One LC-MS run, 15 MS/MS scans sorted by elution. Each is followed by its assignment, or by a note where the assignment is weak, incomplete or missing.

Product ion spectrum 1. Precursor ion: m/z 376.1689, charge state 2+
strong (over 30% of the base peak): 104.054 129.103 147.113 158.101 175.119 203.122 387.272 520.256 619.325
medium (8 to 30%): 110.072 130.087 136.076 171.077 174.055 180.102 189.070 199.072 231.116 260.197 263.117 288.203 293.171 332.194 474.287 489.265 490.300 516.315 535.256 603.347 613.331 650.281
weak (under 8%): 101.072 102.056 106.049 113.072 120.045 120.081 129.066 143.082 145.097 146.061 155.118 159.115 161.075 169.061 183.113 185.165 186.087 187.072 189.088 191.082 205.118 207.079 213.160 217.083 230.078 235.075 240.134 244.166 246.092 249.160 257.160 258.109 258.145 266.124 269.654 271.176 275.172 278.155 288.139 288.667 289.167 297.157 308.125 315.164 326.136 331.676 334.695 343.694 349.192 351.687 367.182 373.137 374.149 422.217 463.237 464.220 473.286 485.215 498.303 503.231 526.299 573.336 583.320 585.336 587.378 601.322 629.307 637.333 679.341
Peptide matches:
1) TDADAMK 90%
Mods: none; Molecular formula: C29H50N8O13S; Precursor error: +1.9 ppm; Protein match: ATP synthase F(1) complex subunit alpha, mitochondrial (ATP5F1A, P25705); Position in protein: 264-270; Cleavage: one end was not made by the enzyme
What each peak is: 104.05 [Imm-M] | 129.10 [y1-H2O] | 130.09 [y1-NH3] | 147.11 [y1] | 189.09 [a2] | 199.07 [b2-H2O] | 217.08 [b2] | 278.16 [y2] | 349.19 [y3] | 464.22 [y4] | 535.26 [y5] | 650.28 [y6]

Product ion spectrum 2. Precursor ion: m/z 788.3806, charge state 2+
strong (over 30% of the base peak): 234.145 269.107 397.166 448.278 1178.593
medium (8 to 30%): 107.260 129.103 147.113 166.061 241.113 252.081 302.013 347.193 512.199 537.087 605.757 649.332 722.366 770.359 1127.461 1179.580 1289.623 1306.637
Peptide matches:
1) MHQSQEESAVTISK at M+1 90%
Mods: none; Molecular formula: C64H107N19O25S; Protein match: Xin actin-binding repeat-containing protein 2 (XIRP2, A4UGR9); Position in protein: 494-507
What each peak is: 129.10 [y1-H2O] | 147.11 [y1] | 234.15 [y2] | 241.11 [a2] | 269.11 [b2] | 397.17 [b3] | 448.28 [y4] | 605.76 [b11-H2O(2+)] | 722.37 [y13(2+)] | 1178.59 [y11] | 1289.62 [y12-NH3] | 1306.64 [y12]

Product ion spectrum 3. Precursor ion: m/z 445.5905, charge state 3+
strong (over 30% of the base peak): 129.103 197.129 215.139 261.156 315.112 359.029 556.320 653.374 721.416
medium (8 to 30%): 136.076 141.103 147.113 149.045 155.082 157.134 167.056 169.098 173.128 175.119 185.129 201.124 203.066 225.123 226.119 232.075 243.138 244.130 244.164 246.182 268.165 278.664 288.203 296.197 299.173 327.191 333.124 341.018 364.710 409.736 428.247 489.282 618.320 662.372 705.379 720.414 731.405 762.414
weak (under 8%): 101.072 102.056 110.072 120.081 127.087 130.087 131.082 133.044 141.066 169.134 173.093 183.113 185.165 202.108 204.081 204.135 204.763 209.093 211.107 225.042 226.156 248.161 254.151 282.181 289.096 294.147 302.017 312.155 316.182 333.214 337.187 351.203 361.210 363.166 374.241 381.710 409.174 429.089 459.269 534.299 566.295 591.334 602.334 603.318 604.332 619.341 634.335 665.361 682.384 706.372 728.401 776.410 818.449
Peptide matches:
1) PGLTANKPPAAAAR 80%
2) another sequence or form 20%
What each peak is: 127.09 [a2] | 155.08 [b2] | 175.12 [y1] | 268.17 [b3] | 278.66 [y6(2+)] | 327.19 [y7(2+)] | 351.20 [b4-H2O] | 381.71 [b8-NH3(2+)] | 459.27 [y5] | 534.30 [y11(2+)] | 556.32 [y6] | 653.37 [y7] | 665.36 [b7-NH3] | 682.38 [b7] | 762.41 [b8-NH3]

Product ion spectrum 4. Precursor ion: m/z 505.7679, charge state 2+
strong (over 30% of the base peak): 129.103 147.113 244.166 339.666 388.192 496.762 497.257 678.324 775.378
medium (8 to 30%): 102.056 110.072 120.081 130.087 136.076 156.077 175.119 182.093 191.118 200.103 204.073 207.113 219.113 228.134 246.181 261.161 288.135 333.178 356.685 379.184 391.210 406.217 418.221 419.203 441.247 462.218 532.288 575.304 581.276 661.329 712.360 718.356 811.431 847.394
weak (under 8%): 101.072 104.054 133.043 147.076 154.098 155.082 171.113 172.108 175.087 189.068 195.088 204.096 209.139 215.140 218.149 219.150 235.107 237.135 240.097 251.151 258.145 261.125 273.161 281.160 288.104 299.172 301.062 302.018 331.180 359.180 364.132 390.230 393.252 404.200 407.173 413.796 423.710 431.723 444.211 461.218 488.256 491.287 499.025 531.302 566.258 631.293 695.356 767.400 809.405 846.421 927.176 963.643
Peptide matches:
1) QAVHLEGEK 99%
Mods: none; Molecular formula: C43H71N13O15; Precursor error: +2.0 ppm; Protein match: Myomesin-2 (MYOM2, P54296); Position in protein: 487-495; Cleavage: one end was not made by the enzyme
What each peak is: 101.07 [a1] | 102.06 [Imm-E] | 110.07 [Imm-H] | 129.10 [y1-H2O] | 130.09 [y1-NH3] | 147.11 [y1] | 171.11 [AV internal] | 172.11 [a2] | 182.09 [b2-H2O] | 200.10 [b2] | 209.14 [VH-CO internal] | 237.14 [VH internal] | 251.15 [HL internal] | 258.15 [y2-H2O] | 281.16 [b3-H2O] | 299.17 [b3] | 333.18 [y3] | 356.69 [y6(2+)] | 406.22 [y7(2+)] | 418.22 [b4-H2O] | 419.20 [b4-NH3] | 423.71 [b8-H2O(2+)] | 444.21 [y4-H2O] | 462.22 [y4] | 496.76 [precursor-H2O(2+)] | 497.26 [precursor-NH3(2+)] | 531.30 [b5-H2O] | 532.29 [b5-NH3] | 575.30 [y5] | 661.33 [b6-NH3] | 712.36 [y6] | 718.36 [b7-NH3] | 811.43 [y7] | 847.39 [b8-NH3]

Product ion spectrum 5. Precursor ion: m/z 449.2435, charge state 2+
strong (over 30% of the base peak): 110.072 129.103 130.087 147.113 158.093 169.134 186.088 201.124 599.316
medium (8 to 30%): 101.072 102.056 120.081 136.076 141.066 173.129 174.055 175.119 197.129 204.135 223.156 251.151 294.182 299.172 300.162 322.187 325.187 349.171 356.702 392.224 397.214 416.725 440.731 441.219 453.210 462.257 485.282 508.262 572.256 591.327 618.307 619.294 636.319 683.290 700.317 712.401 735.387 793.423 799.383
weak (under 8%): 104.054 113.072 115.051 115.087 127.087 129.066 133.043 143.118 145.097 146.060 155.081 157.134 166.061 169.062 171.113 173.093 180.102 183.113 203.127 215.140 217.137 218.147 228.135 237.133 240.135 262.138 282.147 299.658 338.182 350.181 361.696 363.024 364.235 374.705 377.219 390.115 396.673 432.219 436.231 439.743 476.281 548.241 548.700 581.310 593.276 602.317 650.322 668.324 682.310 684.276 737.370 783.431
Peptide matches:
1) NALHLSDK 99%
Mods: none; Molecular formula: C38H64N12O13; Precursor error: +1.0 ppm; Protein match: Nebulin-related-anchoring protein (NRAP, Q86VF7); Position in protein: 1506-1513; Cleavage: one end was not made by the enzyme
What each peak is: 110.07 [Imm-H] | 129.10 [y1-H2O] | 130.09 [y1-NH3] | 147.11 [y1] | 158.09 [a2] | 169.06 [b2-NH3] | 186.09 [b2] | 262.14 [y2] | 282.15 [b3-NH3] | 299.17 [b3] | 300.16 [y5(2+)] | 322.19 [ALH internal] | 338.18 [HLS internal] | 349.17 [y3] | 356.70 [y6(2+)] | 364.24 [LHL internal] | 392.22 [y7(2+)] | 436.23 [b4] | 440.73 [precursor-NH3(2+)] | 453.21 [HLSD internal] | 462.26 [y4] | 581.31 [y5-H2O] | 599.32 [y5] | 712.40 [y6] | 783.43 [y7]

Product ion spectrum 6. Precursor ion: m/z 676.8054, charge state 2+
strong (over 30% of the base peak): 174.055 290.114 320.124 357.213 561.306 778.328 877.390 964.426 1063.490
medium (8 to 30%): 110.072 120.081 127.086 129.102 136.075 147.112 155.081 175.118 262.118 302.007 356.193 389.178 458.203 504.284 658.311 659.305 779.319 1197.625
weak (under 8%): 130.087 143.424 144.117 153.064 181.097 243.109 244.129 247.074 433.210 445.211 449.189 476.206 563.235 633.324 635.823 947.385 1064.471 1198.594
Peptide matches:
1) AW(diox)VSVTNNC(cam)NR 90%
Mods: dioxidation on W2 and carbamidomethylation on C9; Molecular formula: C54H85N19O20S; Precursor error: +1.7 ppm; Protein match: Titin (TTN, Q8WZ42); Position in protein: 27250-27260
What each peak is: 175.12 [y1] | 262.12 [a2] | 290.11 [b2] | 389.18 [b3] | 449.19 [y3] | 458.20 [b4-H2O] | 476.21 [b4] | 563.24 [y4] | 658.31 [b6-H2O] | 778.33 [y6] | 877.39 [y7] | 947.39 [y8-NH3] | 964.43 [y8] | 1063.49 [y9]

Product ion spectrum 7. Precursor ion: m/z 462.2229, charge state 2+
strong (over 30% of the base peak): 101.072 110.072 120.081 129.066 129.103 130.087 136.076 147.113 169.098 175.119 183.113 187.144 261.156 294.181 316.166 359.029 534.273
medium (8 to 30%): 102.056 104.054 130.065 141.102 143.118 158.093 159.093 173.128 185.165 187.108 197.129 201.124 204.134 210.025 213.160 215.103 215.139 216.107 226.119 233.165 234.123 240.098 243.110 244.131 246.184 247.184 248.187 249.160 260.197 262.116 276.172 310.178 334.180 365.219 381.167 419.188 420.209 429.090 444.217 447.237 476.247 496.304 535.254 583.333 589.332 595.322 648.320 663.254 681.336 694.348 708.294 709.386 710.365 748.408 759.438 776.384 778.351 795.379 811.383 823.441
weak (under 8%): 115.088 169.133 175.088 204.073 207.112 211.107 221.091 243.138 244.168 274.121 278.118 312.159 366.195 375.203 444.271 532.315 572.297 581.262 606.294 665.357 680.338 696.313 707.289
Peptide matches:
1) GANFSWNK 99%
Mods: none; Molecular formula: C42H58N12O12; Precursor error: +1.7 ppm; Protein match: NADH dehydrogenase [ubiquinone] iron-sulfur protein 4, mitochondrial (NDUFS4, O43181); Position in protein: 161-168; Cleavage: one end was not made by the enzyme
What each peak is: 101.07 [a2] | 120.08 [Imm-F] | 129.07 [b2] | 129.10 [y1-H2O] | 130.09 [y1-NH3] | 147.11 [y1] | 159.09 [Imm-W] | 243.11 [b3] | 244.13 [y2-NH3] | 261.16 [y2] | 447.24 [y3] | 534.27 [y4] | 681.34 [y5] | 778.35 [y6-NH3] | 795.38 [y6]

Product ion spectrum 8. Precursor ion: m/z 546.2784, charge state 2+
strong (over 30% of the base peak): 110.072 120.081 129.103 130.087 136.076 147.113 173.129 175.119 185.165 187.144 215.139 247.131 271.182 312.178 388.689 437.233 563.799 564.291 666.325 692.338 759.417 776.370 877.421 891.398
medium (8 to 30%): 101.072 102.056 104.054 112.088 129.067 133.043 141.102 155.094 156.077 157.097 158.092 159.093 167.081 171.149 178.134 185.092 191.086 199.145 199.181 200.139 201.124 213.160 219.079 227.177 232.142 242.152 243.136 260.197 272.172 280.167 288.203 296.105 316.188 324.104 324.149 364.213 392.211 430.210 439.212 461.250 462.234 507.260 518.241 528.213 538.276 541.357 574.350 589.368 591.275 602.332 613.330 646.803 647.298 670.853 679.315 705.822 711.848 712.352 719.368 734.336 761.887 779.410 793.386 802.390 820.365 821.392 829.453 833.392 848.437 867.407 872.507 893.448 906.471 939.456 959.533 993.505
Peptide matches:
1) TLTPDQW(kyn)AR 85%
2) another sequence or form 15%
Mods: oxidation to kynurenine on W7; Molecular formula: C47H74N14O16; Precursor error: +1.4 ppm; Protein match: BolA-like protein 2 (BOLA2, Q9H3K6); Position in protein: 74-82
What each peak is: 101.07 [Imm-Q] | 112.09 [Imm-R-NH3] | 158.09 [y1-NH3] | 159.09 [Imm-W] | 175.12 [y1] | 187.14 [a2] | 215.14 [b2] | 316.19 [b3] | 388.69 [y6(2+)] | 430.21 [y7-H2O(2+)] | 439.21 [y7(2+)] | 564.29 [y4] | 679.32 [y5] | 776.37 [y6] | 877.42 [y7]

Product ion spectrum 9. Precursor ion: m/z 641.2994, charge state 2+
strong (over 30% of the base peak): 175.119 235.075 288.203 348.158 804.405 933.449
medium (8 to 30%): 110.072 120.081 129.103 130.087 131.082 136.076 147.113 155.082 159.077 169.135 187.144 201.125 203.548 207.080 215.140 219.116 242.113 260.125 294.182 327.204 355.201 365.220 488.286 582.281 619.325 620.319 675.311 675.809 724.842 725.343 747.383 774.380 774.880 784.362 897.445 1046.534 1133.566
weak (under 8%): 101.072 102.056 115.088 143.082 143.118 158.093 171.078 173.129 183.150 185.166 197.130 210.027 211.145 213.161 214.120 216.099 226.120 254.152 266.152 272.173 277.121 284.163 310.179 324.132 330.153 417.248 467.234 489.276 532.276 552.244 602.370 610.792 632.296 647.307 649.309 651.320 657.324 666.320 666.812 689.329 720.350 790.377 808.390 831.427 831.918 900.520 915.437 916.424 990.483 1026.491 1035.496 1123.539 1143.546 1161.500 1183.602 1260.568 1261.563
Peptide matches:
1) M(ox)SLEGQMAELR at M+1 90%
Mods: oxidation on M1; Molecular formula: C51H89N15O19S2; Protein match: Obscurin (OBSCN, Q5VST9); Position in protein: 2516-2526
What each peak is: 101.07 [Imm-Q] | 102.06 [Imm-E] | 158.09 [y1-NH3] | 171.08 [b2-CH4SO] | 175.12 [y1] | 207.08 [a2] | 235.08 [b2] | 284.16 [b3-CH4SO] | 288.20 [y2] | 330.15 [b3-H2O] | 348.16 [b3] | 417.25 [y3] | 488.29 [y4] | 619.33 [y5] | 632.30 [precursor-NH3(2+)] | 747.38 [y6] | 804.41 [y7] | 915.44 [y8-H2O] | 916.42 [y8-NH3] | 933.45 [y8] | 1046.53 [y9] | 1133.57 [y10]

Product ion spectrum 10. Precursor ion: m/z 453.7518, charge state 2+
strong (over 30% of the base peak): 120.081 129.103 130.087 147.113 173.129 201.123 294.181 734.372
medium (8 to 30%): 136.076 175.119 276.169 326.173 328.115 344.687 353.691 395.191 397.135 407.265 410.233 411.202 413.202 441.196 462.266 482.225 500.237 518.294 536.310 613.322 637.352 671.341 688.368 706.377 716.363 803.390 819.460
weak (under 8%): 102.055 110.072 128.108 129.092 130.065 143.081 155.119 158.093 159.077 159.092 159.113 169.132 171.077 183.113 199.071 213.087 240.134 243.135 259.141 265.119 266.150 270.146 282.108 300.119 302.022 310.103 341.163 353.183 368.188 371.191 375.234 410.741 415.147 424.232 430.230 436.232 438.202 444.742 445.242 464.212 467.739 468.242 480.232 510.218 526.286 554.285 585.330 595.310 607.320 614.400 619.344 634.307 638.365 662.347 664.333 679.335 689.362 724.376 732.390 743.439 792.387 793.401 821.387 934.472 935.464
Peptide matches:
1) SLS(-h2o)TELFK 85%
2) SLST(-h2o)ELFK 5%
The site of the modification is ambiguous.
Mods: dehydration on S3; Molecular formula: C42H67N9O13; Precursor error: +3.5 ppm
What each peak is, taking the likeliest candidate: 102.06 [Imm-E] | 120.08 [Imm-F] | 129.10 [y1-H2O] | 130.09 [y1-NH3] | 143.08 [S(-h2o)T-CO internal] | 147.11 [y1] | 171.08 [S(-h2o)T internal] | 173.13 [a2] | 183.11 [b2-H2O] | 201.12 [b2] | 243.14 [EL internal] | 270.15 [b3] | 276.17 [y2-H2O] | 282.11 [S(-h2o)TE-H2O internal] | 294.18 [y2] | 300.12 [S(-h2o)TE internal] | 344.69 [y6-H2O(2+)] | 353.18 [b4-H2O] | 353.69 [y6(2+)] | 371.19 [b4] | 407.27 [y3] | 410.23 [y7(2+)] | 413.20 [LS(-h2o)TE internal] | 444.74 [precursor-H2O(2+)] | 445.24 [precursor-NH3(2+)] | 482.23 [b5-H2O] | 500.24 [b5] | 518.29 [y4-H2O] | 536.31 [y4] | 595.31 [b6-H2O] | 613.32 [b6] | 619.34 [y5-H2O] | 637.35 [y5] | 688.37 [y6-H2O] | 706.38 [y6] | 819.46 [y7]

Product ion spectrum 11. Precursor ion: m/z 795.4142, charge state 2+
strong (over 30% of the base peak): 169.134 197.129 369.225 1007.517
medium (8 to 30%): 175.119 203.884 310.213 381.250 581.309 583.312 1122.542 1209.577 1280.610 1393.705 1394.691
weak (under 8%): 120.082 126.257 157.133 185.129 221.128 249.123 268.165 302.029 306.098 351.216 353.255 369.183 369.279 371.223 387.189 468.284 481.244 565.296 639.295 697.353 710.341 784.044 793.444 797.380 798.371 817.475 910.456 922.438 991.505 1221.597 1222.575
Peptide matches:
1) PVLASDPLSEPDPPR 99%
Mods: none; Molecular formula: C70H112N18O24; Precursor error: +2.6 ppm; Protein match: Titin (TTN, Q8WZ42); Position in protein: 19716-19730
What each peak is: 157.13 [LA-CO internal] | 169.13 [a2] | 175.12 [y1] | 185.13 [LA internal] | 197.13 [b2] | 310.21 [b3] | 351.22 [y3-H2O] | 353.26 [a4] | 369.23 [y3] | 381.25 [b4] | 387.19 [LASD internal] | 468.28 [b5] | 565.30 [b6-H2O] | 581.31 [y5] | 583.31 [b6] | 639.30 [PLSEPD internal] | 697.35 [y13(2+)] | 710.34 [y6] | 793.44 [b8] | 797.38 [y7] | 910.46 [y8] | 991.51 [b10-H2O] | 1007.52 [y9] | 1122.54 [y10] | 1209.58 [y11] | 1221.60 [b12] | 1280.61 [y12] | 1393.71 [y13]

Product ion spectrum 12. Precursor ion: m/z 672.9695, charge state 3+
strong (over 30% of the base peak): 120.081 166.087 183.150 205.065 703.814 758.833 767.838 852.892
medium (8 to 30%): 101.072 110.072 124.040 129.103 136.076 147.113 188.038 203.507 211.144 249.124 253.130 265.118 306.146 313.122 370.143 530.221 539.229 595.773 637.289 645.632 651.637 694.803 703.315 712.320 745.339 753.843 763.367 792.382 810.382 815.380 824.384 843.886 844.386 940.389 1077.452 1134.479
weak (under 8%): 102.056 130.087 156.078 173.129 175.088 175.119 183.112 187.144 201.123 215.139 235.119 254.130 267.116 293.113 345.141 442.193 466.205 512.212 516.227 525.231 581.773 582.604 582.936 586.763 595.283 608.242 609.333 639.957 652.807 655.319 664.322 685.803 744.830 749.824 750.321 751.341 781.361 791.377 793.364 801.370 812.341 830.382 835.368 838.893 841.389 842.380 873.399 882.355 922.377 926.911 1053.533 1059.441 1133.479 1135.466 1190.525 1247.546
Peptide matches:
1) EGSTHNWQHITDQIGM(ox)F 99%
Mods: oxidation on M16; Molecular formula: C87H125N25O29S; Precursor error: +3.5 ppm; Protein match: Aspartate aminotransferase, mitochondrial (GOT2, P00505); Position in protein: 365-381; Cleavage: one end was not made by the enzyme
What each peak is: 101.07 [Imm-Q] | 102.06 [a1] | 110.07 [Imm-H] | 120.08 [Imm-F] | 166.09 [y1] | 187.14 [IT-CO internal] | 205.07 [GM(ox) internal] | 215.14 [IT internal] | 249.12 [y2-CH4SO] | 306.15 [y3-CH4SO] | 313.12 [y2] | 345.14 [TDQ internal] | 370.14 [y3] | 512.21 [b5] | 530.22 [b9-H2O(2+)] | 539.23 [b9(2+)] | 586.76 [b10-H2O(2+)] | 595.77 [b10(2+)] | 608.24 [b6-H2O] | 637.29 [b11-H2O(2+)] | 651.64 [precursor-CH4SO(3+)] | 694.80 [b12-H2O(2+)] | 703.81 [b12(2+)] | 744.83 [y12-NH3(2+)] | 745.34 [y12-NH3(2+) isotope] | 758.83 [b13-H2O(2+)] | 763.37 [y7-CH4SO] | 767.84 [b13(2+)] | 812.34 [b7] | 815.38 [b14-H2O(2+)] | 824.38 [b14(2+)] | 843.89 [b15-H2O(2+)] | 844.39 [b15-NH3(2+)] | 852.89 [b15(2+)] | 922.38 [b8-H2O] | 940.39 [b8] | 1059.44 [b9-H2O] | 1077.45 [b9] | 1190.53 [b10]

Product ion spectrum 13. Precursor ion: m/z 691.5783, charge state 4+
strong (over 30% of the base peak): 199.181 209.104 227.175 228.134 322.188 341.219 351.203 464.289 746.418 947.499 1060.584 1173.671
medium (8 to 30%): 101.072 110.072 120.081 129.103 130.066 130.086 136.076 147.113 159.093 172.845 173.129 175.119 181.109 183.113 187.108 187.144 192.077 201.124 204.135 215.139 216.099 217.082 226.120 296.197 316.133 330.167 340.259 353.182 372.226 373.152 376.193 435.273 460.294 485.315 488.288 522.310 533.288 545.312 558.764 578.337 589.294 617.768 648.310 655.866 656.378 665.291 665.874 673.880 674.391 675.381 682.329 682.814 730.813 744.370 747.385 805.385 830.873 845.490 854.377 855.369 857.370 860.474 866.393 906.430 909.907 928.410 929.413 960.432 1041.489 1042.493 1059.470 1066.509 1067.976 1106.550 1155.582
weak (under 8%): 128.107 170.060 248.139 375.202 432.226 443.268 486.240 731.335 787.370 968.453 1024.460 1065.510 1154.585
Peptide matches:
1) VTLTDVSQTSASLMW(diox)EKPEHDGGSR 85%
2) another sequence or form 15%
Mods: dioxidation on W15; Molecular formula: C115H183N33O44S; Precursor error: +0.9 ppm; Protein match: Titin (TTN, Q8WZ42); Position in protein: 25146-25170
What each peak is: 101.07 [Imm-Q] | 110.07 [Imm-H] | 159.09 [Imm-W] | 173.13 [a2] | 175.12 [y1] | 183.11 [b2-H2O] | 201.12 [b2] | 296.20 [b3-H2O] | 376.19 [y4] | 665.29 [y11(2+)] | 730.81 [y12(2+)] | 830.87 [y14(2+)] | 854.38 [y8] | 866.39 [y15(2+)] | 909.91 [y16(2+)] | 960.43 [y17(2+)] | 1024.46 [y18(2+)] | 1059.47 [y19-NH3(2+)] | 1067.98 [y19(2+)]

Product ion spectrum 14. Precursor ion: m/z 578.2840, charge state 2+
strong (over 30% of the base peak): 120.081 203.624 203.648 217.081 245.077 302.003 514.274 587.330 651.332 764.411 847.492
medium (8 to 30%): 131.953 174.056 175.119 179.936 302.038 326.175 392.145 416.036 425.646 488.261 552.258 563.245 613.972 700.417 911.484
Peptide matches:
1) DEFLVM(ox)MVR 50%
2) DEFLVMM(ox)VR 45%
The site of the modification is ambiguous.
Protein match: Troponin C, slow skeletal and cardiac muscles (TNNC1, P63316); Position in protein: 75-83
What each peak is, taking the likeliest candidate: 120.08 [Imm-F] | 175.12 [y1] | 217.08 [a2] | 245.08 [b2] | 392.15 [b3] | 552.26 [y4] | 587.33 [y5-CH4SO] | 651.33 [y5] | 700.42 [y6-CH4SO] | 764.41 [y6] | 847.49 [y7-CH4SO] | 911.48 [y7]

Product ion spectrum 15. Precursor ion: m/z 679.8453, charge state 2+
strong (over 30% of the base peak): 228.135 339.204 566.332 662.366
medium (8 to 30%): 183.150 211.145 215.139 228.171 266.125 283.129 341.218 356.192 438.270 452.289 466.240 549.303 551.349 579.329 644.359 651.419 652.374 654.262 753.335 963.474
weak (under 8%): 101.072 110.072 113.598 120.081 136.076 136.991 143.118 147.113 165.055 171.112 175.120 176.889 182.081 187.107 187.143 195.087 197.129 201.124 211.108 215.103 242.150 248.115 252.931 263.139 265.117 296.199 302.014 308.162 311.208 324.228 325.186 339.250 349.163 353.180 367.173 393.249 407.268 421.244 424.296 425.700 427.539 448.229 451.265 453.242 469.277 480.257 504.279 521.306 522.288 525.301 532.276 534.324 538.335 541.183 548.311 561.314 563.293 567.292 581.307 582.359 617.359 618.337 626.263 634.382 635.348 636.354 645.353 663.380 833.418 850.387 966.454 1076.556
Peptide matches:
1) C(cam)NEHLVPILTY 80%
2) another sequence or form 20%
What each peak is: 110.07 [Imm-H] | 136.08 [Imm-Y] | 182.08 [y1] | 265.12 [y2-H2O] | 283.13 [y2] | 425.70 [b7(2+)] | 469.28 [y8-H2O(2+)] | 541.18 [b4] | 654.26 [b5] | 753.34 [b6] | 850.39 [b7] | 963.47 [b8] | 1076.56 [b9]

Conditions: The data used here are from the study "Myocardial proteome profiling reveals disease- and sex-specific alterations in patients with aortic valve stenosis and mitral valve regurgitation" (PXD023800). Species of origin: Homo sapiens. The sample: run type: pooled QC; method: Q Exactive HF-X, label-free data-dependent acquisition, unfractionated. Digestion protease: trypsin. Tandem mass spectra were obtained by HCD.